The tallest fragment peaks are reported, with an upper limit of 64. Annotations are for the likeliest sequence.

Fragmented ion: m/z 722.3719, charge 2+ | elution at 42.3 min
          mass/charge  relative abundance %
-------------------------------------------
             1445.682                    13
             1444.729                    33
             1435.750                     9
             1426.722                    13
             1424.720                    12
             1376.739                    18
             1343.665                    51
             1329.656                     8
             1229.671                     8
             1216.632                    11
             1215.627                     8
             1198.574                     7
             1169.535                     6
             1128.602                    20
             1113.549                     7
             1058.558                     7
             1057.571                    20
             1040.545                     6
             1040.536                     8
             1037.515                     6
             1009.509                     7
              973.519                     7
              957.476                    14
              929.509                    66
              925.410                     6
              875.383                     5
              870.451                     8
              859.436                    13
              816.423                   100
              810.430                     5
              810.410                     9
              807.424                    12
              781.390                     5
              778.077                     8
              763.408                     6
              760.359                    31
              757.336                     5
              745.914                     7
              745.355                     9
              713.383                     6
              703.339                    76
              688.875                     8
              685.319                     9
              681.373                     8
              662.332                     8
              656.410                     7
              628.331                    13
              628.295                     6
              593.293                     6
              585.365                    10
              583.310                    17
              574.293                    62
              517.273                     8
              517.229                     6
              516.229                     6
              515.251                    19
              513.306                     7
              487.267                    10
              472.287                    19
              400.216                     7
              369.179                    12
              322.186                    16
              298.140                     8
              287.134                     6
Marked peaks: 517.273 (y(4)) | 574.293 (y(5) +G) | 703.339 (y(6) +E) | 816.423 (y(7) +L) | 929.509 (y(8) +L) | 1057.571 (y(9) +Q) | 1128.602 (y(10) +A) | 1215.627 (y(11) +S) | 515.251 (b(5)) | 628.331 (b(6) +L) | 870.451 (b(8) +LE) | 685.319 (y(6)-18) | 1040.536 (y(9)-17) | 298.140 (b(3)-18) | 369.179 (b(4)-18) | 713.383 (precursor-18^2+) | 287.134 (int(SAQ)) | 1216.632 (y(11) 13C)
Rank 1: DISAQLLEGEVNR
Confidence: 99%
Elemental formula: C60H102N18O23 | Precursor mass error: -5.0 ppm | Cleavages seen: 8 of 12 | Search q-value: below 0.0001 | Species: Chryseobacterium nematophagum | Precursor neutral mass: 1442.729 Da

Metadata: The sample material stems from Chryseobacterium nematophagum. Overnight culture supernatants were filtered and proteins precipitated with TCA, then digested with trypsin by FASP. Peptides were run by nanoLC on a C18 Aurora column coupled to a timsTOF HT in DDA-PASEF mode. Experimental condition: material: culture supernatant (secreted proteins); time: overnight culture; extract: TCA precipitation. The proteins had been digested by trypsin. The mass spectrometer used for acquisition was timsTOF HT.